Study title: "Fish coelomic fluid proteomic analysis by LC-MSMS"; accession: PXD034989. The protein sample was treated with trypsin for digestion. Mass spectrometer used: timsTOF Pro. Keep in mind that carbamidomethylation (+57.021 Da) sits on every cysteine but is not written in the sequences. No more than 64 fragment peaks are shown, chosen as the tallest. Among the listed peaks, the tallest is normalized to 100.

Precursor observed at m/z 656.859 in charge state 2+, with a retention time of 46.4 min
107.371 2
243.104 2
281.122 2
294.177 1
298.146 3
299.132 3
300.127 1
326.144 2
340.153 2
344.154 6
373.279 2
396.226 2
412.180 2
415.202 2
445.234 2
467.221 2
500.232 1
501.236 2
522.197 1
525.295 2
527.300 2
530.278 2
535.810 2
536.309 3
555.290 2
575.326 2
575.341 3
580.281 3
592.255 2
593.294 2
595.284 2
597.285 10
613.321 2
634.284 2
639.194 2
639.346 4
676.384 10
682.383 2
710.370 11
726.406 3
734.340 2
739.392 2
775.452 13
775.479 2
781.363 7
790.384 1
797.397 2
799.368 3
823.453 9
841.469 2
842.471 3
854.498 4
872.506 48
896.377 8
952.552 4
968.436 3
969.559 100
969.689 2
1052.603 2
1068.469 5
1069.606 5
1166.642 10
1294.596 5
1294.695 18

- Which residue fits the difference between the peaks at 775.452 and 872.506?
  Peak-to-peak difference 97.054; matches proline (P), residue mass 97.053.

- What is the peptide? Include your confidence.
  AGNTPPVTSDLLK (99%)

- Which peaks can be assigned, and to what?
  b4-H2O: 326.144
b4: 344.154
y3: 373.279
int PVTSD: 500.232
y10(2+): 535.810
y5: 575.341
int PPVTSD: 597.285
int PVTSDL: 613.321
y6: 676.384
y7: 775.452
y8-H2O: 854.498
y8: 872.506
y9: 969.559
y10-H2O: 1052.603
y11-H2O: 1166.642
Probable co-eluting peptide: LMTADWQYER (2+), giving y3 467.221, y4 595.284, y5 781.363, y8 1068.469